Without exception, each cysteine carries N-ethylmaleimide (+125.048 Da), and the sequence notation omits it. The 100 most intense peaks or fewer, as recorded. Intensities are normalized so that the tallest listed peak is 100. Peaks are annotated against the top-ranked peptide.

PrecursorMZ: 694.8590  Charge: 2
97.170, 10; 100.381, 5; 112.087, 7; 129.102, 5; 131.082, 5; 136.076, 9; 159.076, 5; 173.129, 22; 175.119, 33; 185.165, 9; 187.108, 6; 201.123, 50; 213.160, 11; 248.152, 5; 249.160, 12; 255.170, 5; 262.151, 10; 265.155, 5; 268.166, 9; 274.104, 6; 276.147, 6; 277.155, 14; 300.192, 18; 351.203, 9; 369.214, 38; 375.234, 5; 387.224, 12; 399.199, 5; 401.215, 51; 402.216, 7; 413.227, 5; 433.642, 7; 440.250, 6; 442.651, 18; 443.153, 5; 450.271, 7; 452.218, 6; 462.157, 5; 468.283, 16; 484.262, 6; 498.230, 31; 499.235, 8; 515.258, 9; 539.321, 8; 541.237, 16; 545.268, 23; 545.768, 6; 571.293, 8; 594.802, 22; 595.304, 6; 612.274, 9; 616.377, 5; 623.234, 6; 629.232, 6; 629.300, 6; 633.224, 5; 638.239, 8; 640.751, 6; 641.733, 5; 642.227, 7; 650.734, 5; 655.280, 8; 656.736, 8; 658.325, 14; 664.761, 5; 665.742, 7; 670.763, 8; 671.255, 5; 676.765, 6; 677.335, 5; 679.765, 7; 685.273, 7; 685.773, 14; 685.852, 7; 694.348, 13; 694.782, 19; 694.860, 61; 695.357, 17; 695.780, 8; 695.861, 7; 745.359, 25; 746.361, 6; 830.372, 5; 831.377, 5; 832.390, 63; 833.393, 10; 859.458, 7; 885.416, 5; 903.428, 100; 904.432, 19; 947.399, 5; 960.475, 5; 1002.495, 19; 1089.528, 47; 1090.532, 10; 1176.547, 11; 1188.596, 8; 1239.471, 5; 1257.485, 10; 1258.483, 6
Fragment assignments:
Imm-R-NH3: 112.087
a2: 173.129
y1: 175.119
internal-LV-CO: 185.165
internal-VS: 187.108
b2: 201.123
internal-LV: 213.160
b3: 300.192
b4-H2O: 369.214
b4: 387.224
y3: 413.227
y9²⁺: 452.218
b5-H2O: 468.283
y4: 484.262
b6-H2O: 539.321
y11²⁺: 545.268
y11²⁺ isotope: 545.768
y5: 571.293
y12²⁺: 594.802
y12²⁺ isotope: 595.304
y6: 658.325
parent-H2O²⁺: 685.852
parent²⁺: 694.860
parent²⁺ isotope: 695.357
parent²⁺ 2nd isotope: 695.861
y7: 745.359
y7 isotope: 746.361
y8: 832.390
y8 isotope: 833.393
y9-H2O: 885.416
y9: 903.428
y9 isotope: 904.432
y10: 1002.495
y11: 1089.528
y11 isotope: 1090.532
y12: 1188.596
Best hit: SLVSVASSSSATHR
Confidence: confident, 99%
Mods: none; Molecular formula: C56H97N19O22; Calculated mass: 1387.7056 Da; Error: -1.5 ppm; Explained intensity: 57%; Backbone bonds with an ion: 11 of 13; From protein: Protein TRC8 homolog (Trc8, Q7KRW1); Position in protein: 748-761; Protein's organism: Drosophila melanogaster; Stretches of unproven order: S1-L2, T12-H13
Likely also present: SADEQNEQLLSR/2 at m/z 695.33, with b2 159.076, y2 262.151, b3 274.104, y3 375.234, y5 616.377, y7 859.458

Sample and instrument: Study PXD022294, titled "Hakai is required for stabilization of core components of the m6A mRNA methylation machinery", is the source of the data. Source organism: Drosophila melanogaster. Recorded for this sample: strain: S2R+; material: cells; genotype: control knockdown (lacZ dsRNA). Proteolytic enzyme: trypsin. Instrument: Q Exactive Plus; fragmentation: HCD.